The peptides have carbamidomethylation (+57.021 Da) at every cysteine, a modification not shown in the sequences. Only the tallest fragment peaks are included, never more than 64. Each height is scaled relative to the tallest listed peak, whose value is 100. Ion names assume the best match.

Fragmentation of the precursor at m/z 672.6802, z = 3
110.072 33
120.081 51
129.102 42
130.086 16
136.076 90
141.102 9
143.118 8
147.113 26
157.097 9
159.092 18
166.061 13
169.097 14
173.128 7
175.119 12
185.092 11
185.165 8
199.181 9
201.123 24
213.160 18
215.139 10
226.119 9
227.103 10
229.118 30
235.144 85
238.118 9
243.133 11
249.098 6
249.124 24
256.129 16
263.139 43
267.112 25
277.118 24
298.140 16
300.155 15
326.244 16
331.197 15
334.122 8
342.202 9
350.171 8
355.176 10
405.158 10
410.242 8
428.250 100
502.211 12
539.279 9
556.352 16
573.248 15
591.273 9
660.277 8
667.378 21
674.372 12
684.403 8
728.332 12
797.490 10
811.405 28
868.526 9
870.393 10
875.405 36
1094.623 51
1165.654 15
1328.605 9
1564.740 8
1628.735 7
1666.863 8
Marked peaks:
* 147.113 = y1
* 331.197 = y3
* 428.250 = y4
* 556.352 = y5
* 684.403 = y6
* 797.490 = y7
* 868.526 = y8
* 1094.623 = y10
* 1165.654 = y11
* 1666.863 = y15
* 263.139 = b2
* 350.171 = b3
* 129.102 = y1-H2O
* 130.086 = y1-NH3
* 157.097 = y3-H2O²⁺
* 410.242 = y4-H2O
* 667.378 = y6-NH3
* 235.144 = a2
* 141.102 = internal PA-CO
* 169.097 = internal PA
* 185.092 = internal SP
* 227.103 = internal PE
* 238.118 = internal SPA-H2O
* 256.129 = internal SPA
* 298.140 = internal APE
* 334.122 = internal WM[+15.9949]
* 355.176 = internal PAW
* 405.158 = internal AWM[+15.9949]
* 502.211 = internal PAWM[+15.9949]
* 539.279 = internal PEALQ
* 573.248 = internal PAWM[+15.9949]A
* 136.076 = Y immonium
* 159.092 = W immonium
Peptide candidates: {"VYSPAWM[+15.9949]APEALQKPPSK": 0.99}
PTMs: oxidation on M7 | Theoretical neutral mass: 2015.0186 Da | Error: +0.1 ppm | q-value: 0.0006 | Protein: Integrin-linked protein kinase (LOC118272713, A0A2H1V9X2) | Order not shown by the fragments: V1-Y2, P4-M7, P9-E10, P16-S17

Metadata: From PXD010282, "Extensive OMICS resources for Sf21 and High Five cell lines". The study covers Spodoptera frugiperda and Trichoplusia ni. The sample: strain: Sf21; material: cells; extract: tryptic peptides, high pH reversed-phase prefractionated; method: MaxQuant Andromeda peak list, HCD FTMS. Proteins were proteolysed with trypsin. Multiply charged fragments may be listed at their singly charged m/z, since the data were charge-deconvoluted.